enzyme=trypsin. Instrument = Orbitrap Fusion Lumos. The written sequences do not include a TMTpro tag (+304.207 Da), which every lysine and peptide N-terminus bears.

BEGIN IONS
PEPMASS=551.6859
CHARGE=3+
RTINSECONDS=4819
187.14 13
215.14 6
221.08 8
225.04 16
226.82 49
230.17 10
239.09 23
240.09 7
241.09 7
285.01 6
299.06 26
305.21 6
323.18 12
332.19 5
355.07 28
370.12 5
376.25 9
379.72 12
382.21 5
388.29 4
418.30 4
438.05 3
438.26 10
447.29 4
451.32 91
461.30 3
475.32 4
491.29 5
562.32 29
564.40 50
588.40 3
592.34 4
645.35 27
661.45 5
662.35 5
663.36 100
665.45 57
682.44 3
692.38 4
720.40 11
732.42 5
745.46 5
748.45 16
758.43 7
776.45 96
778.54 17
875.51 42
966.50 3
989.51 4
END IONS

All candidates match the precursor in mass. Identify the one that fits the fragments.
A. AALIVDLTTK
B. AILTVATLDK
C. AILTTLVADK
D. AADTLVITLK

The answer is D. Tally of matched b and y ions: 3 for A, 2 for B, 2 for C and 10 for D.

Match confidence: 0.99
Ions assigned:
ion	m/z
y1+	451.32
y2+	564.40
y3+	665.45
y4+	778.54
b1+	376.25
b2+	447.29
b3+	562.32
b4+	663.36
b5+	776.45
b6+	875.51
b4-H2O+	645.35
b5-H2O+	758.43
a5+	748.45
internal TL-CO	187.14
internal TL	215.14
cleaved tag	305.21